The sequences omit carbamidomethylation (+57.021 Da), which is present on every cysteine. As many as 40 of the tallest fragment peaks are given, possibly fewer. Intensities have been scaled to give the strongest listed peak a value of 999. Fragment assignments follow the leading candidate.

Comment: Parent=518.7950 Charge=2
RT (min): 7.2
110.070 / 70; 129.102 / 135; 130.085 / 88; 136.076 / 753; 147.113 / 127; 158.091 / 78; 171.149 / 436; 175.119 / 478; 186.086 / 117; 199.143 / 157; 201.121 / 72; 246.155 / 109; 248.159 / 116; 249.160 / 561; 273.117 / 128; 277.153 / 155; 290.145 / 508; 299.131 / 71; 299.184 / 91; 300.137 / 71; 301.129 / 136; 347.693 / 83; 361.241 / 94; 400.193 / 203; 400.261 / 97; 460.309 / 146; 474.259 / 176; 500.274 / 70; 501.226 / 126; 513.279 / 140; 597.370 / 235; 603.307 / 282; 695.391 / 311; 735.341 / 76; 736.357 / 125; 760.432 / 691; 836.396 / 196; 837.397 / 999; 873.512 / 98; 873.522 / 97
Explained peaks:
  147.113 y1
  248.159 y2
  361.241 y3
  460.309 y4
  597.370 y5
  299.184 y5++
  760.432 y6
  873.522 y7
  277.153 b2
  129.102 y1-H2O
  130.085 y1-NH3
  249.160 a2
  400.193 YHV internal
  513.279 LYHV internal
  110.070 imm. H
  136.076 imm. Y
Sequence: YLYHVLTK (85%) / YIYHVLTK (10%)
The I/L forms fit the peaks equally well.
Elemental formula: C51H77N11O12 | Monoisotopic mass: 1035.5753 Da | Error: +0.1 ppm | Intensity explained: 43% | Bonds covered: 7 of 7 | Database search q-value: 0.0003 | Observed mass: 1035.575 Da

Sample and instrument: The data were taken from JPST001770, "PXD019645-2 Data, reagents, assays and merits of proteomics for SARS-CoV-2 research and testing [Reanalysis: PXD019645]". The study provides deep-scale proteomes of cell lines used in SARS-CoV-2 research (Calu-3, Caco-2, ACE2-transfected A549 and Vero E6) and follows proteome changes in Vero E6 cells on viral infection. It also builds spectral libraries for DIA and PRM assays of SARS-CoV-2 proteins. The protease used was trypsin. MS/MS acquired on Orbitrap Fusion Lumos.